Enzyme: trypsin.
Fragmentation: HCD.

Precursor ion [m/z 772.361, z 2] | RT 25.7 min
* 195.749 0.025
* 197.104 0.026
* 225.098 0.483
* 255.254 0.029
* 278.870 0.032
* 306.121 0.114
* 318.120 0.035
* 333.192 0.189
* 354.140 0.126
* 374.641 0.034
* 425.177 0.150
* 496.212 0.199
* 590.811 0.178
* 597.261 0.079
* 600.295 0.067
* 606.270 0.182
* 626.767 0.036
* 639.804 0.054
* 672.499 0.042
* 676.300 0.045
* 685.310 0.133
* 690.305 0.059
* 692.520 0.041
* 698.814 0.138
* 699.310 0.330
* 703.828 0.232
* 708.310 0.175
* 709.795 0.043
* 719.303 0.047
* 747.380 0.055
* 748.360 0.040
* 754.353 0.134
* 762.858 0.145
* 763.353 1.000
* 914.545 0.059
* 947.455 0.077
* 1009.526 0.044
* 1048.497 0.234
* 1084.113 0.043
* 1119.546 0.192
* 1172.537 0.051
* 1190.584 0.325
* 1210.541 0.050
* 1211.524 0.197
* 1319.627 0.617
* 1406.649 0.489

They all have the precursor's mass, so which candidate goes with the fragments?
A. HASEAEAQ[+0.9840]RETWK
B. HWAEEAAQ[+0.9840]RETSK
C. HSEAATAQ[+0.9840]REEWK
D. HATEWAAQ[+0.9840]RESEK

The answer is HSEAATAQ[+0.9840]REEWK, option C.

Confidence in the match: 99%
Interpreted peaks: y2 +WK (333.192), y5 +REE (747.380), y7 +AQ[+0.9840] (947.455), y8 +T (1048.497), y9 +A (1119.546), y10 +A (1190.584), y11 +E (1319.627), y12 +S (1406.649), y12^2+ (703.828), b2 +HS (225.098), b3 +E (354.140), b4 +A (425.177), b5 +A (496.212), b6 +T (597.261), b11 (1211.524), b11^2+ (606.270), b12^2+ +W (699.310), b12-H2O^2+ (690.305), a2 (197.104), precursor-H2O^2+ (763.353)